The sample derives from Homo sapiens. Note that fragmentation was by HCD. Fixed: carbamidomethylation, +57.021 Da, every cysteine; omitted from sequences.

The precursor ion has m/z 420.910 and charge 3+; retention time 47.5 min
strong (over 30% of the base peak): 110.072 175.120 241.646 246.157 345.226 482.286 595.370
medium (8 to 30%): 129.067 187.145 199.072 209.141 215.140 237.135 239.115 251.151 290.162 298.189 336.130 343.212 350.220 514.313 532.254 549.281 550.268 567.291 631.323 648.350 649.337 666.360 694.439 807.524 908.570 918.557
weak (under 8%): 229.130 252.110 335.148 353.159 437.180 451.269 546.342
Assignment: TNHTLVLHVAR
Probability correct: 99%
Mods: none
Chemical formula: C55H93N19O15
Monoisotopic mass: 1259.7099 Da
Share of listed intensity explained: 92%
Cleavages seen: 8 of 10
From protein: Protein-arginine deiminase type-4 (PADI4, Q9UM07)
Measured neutral mass: 1259.708 Da
Order not shown by the fragments: T1-H3
Explained peaks: imm(H) 110.072, y1 175.120, TL-CO internal 187.145, b2-NH3 199.072, HV-CO internal 209.141, TL internal 215.140, y2-NH3 229.130, HV internal 237.135, HT internal 239.115, y4++ 241.646, y2 246.157, LH internal 251.151, NH internal 252.110, y5++ 298.189, b3-H2O 335.148, b3-NH3 336.130, y3 345.226, VLH internal 350.220, b3 353.159, b4-NH3 437.180, HTLV internal 451.269, y4 482.286, y9-H2O++ 514.313, b5-H2O 549.281, b5-NH3 550.268, b5 567.291, y5 595.370, b6-H2O 648.350, b6-NH3 649.337, b6 666.360, y6 694.439, y7 807.524, y8 908.570